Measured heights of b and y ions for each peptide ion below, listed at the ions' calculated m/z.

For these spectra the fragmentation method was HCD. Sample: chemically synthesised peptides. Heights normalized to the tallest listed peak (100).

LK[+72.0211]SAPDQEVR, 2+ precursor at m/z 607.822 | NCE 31
175.119:100 (y1)
274.187:5 (y2)
285.168:1 (b5²⁺)
314.207:29 (b2)
372.188:3 (y6²⁺)
401.239:7 (b3)
403.230:2 (y3)
407.706:1 (y7²⁺)
451.222:1 (y8²⁺)
472.277:3 (b4)
531.289:12 (y4)
551.280:6 (y9²⁺)
646.315:2 (y5)
743.368:36 (y6)
814.405:13 (y7)
901.437:91 (y8)
1101.553:3 (y9)

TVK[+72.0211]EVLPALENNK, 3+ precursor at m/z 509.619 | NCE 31
131.081:2 (y2²⁺)
147.113:67 (y1)
201.123:91 (b2)
261.156:4 (y2)
265.645:1 (b4²⁺)
375.199:27 (y3)
393.211:74 (y7²⁺)
401.239:34 (b3)
420.247:9 (b7²⁺)
504.241:53 (y4)
512.308:1 (b9²⁺)
530.282:74 (b4)
576.829:1 (b10²⁺)
617.325:44 (y5)
629.350:67 (b5)
688.362:61 (y6)
742.435:36 (b6)
785.415:100 (y7)

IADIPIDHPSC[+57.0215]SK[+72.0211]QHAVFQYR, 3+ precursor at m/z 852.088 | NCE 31
175.119:52 (y1)
185.128:21 (b2)
300.155:100 (b3)
338.182:5 (y2)
438.235:2 (b8²⁺)
460.741:2 (y7²⁺)
466.241:13 (y3)
510.292:12 (b5)
613.309:7 (y4)
712.378:6 (y5)
738.403:3 (b7)
753.867:7 (b13²⁺)
783.415:18 (y6)
791.875:53 (y12²⁺)
875.462:4 (b8)
920.474:8 (y7)
1045.012:2 (b18²⁺)
1048.532:11 (y8)
1185.568:2 (y19²⁺)

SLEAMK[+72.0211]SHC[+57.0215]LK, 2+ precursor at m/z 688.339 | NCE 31
147.113:98 (y1)
201.123:100 (b2)
260.197:31 (y2)
330.166:45 (b3)
401.203:29 (b4)
410.199:1 (b7²⁺)
557.286:3 (y4)
732.360:1 (b6)
844.435:6 (y6)
975.475:3 (y7)